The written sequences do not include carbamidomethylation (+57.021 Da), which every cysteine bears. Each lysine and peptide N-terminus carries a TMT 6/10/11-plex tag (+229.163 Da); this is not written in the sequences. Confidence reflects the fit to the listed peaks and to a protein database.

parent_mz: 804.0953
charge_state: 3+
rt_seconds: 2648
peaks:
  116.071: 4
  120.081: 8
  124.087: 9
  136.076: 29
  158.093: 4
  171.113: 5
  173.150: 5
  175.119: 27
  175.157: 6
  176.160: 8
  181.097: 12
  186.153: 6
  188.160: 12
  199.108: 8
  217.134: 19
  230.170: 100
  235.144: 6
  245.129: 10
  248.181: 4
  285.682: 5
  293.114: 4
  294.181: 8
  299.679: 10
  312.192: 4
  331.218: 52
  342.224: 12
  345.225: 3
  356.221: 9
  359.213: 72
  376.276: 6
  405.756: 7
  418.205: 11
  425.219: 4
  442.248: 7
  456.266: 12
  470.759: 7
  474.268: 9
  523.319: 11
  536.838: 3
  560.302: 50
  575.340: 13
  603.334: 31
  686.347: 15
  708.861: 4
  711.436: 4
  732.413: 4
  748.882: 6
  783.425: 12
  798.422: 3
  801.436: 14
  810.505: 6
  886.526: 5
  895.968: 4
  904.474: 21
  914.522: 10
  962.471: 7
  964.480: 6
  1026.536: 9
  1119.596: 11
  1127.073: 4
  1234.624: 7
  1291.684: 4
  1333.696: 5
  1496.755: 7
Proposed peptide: EPFPTIYVDSQKENER [0.99]
Explained intensity: 74%; Bonds covered: 10 of 15; Organism: Mus musculus; Order taken from the database: P4-T5, S10-E13, N14-E15
Matched peaks: imm. F (120.08), imm. Y (136.08), y1-NH3 (158.09), internal PT-CO (171.11), y1 (175.12), internal PT-H2O (181.10), internal PT (199.11), internal PF-CO (217.13), intact tag (230.17), internal PF (245.13), internal PTI-H2O (294.18), internal PTI (312.19), a1 (331.22), b1 (359.21), y3 (418.21), b2 (456.27), y7^2+ (560.30), a3 (575.34), b3 (603.33), y10^2+ (748.88), b5-H2O (783.43), p-NH3^3+ (798.42), b5 (801.44), a6 (886.53), y13-NH3^2+ (895.97), y13^2+ (904.47), b6 (914.52), y15^2+ (1026.54), y7 (1119.60), y8 (1234.62), b9 (1291.68), y9 (1333.70), y10 (1496.76)

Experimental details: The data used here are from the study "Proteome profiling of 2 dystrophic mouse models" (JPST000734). In terms of species, the sample is from Mus musculus. Conditions of this sample: strain: C57BL/6 background; material: tibialis anterior muscle; health: mixed: healthy and Duchenne muscular dystrophy models; multiplexed genotypes: wild type, mdx, mdx52 (3 mice each); fraction: IEF fraction 42. Protein digestion was performed with trypsin. Fragment spectra were generated by HCD and measured on Q Exactive.